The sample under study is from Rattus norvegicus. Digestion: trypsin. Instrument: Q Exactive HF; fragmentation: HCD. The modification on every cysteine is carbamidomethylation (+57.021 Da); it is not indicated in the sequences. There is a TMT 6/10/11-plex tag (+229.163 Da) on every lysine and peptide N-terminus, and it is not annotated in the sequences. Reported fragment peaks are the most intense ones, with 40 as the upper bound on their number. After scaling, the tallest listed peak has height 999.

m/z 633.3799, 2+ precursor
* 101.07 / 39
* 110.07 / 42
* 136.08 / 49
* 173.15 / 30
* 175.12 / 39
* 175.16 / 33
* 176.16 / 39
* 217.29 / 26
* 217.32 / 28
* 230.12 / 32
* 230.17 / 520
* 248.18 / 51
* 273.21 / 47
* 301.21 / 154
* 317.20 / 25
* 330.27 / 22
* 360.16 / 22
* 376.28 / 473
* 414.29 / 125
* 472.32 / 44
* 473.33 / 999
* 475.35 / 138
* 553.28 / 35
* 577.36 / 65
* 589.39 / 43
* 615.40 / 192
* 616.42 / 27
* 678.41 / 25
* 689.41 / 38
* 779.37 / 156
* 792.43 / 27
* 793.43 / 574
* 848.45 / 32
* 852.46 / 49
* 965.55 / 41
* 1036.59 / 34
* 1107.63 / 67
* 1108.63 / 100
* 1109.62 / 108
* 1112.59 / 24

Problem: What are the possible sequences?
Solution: ALYTN[Deamidated]PK - confident

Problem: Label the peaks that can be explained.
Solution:
376.28	y1
473.33	y2
689.41	y4
852.46	y5
965.55	y6
301.21	b1
414.29	b2
577.36	b3
793.43	b5
273.21	a1
136.08	immonium Y
230.17	intact tag

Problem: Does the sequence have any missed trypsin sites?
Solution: No.